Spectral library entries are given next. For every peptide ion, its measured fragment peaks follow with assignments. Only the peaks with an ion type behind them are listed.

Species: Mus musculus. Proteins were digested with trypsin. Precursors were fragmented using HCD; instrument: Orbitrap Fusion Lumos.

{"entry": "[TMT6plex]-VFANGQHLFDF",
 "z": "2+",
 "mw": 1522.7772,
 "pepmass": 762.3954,
 "mz_array": [110.071,120.081,223.155,230.170,243.109,251.150,261.159,263.102,301.243,329.238,390.178,448.312,476.306,483.261,483.754,492.265,519.350,547.344,633.391,661.386,690.413,718.408,818.471,829.440,846.466],
 "intensity_array": [282,54,100,438,45,87,33,41,123,275,35,47,281,72,35,111,46,269,39,287,34,421,413,101,999],
 "assignment": ["immonium H","immonium F","internal HL-CO","whole tag","internal ANG","internal HL","internal LF","y2-H2O","a1","b1","internal FANG","a2","b2","b7-H2O²⁺","b7-NH3²⁺","b7²⁺","a3","b3","a4","b4","a5","b5","a6","b6-NH3","b6"]}
Estimated confidence: almost certain

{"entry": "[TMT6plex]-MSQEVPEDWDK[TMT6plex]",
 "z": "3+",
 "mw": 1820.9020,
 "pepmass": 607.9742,
 "mz_array": [102.055,159.092,199.108,227.102,230.170,245.076,324.118,330.681,333.215,342.129,361.210,376.275,420.248,430.231,448.242,473.294,491.302,509.756,510.258,528.208,548.306,558.289,576.300,643.237,677.347,677.382,705.343,776.417,792.408,804.412,903.440,904.442,921.451,1000.490,1018.503],
 "intensity_array": [13,122,178,140,370,14,15,28,32,211,125,529,27,29,151,13,351,37,38,20,101,38,340,15,297,182,999,106,234,208,34,36,120,17,189],
 "assignment": ["immonium E","immonium W","internal PE-CO","internal PE","whole tag","internal ED","internal PED-H2O","y3-NH3²⁺","a1","internal PED","b1","y1","a2","b2-H2O","b2","y2-H2O","y2","y6²⁺","y6²⁺ iso1","internal PEDW","a3","b3-H2O","b3","internal PEDWD","a4","y3","b4","a5","y4","b5","y5-H2O","y5-H2O iso1","y5","y6-H2O","y6"]}
Estimated confidence: almost certain

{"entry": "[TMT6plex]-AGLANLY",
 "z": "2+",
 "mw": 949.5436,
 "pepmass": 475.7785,
 "mz_array": [136.076,182.081,186.087,230.170,273.212,295.165,301.207,358.229,443.318,471.313,514.354,542.349,628.397,656.392],
 "intensity_array": [155,156,40,262,55,30,98,321,301,874,112,690,213,999],
 "assignment": ["immonium Y","y1","internal AN","whole tag","a1","y2","b1","b2","a3","b3","a4","b4","a5","b5"]}
Estimated confidence: almost certain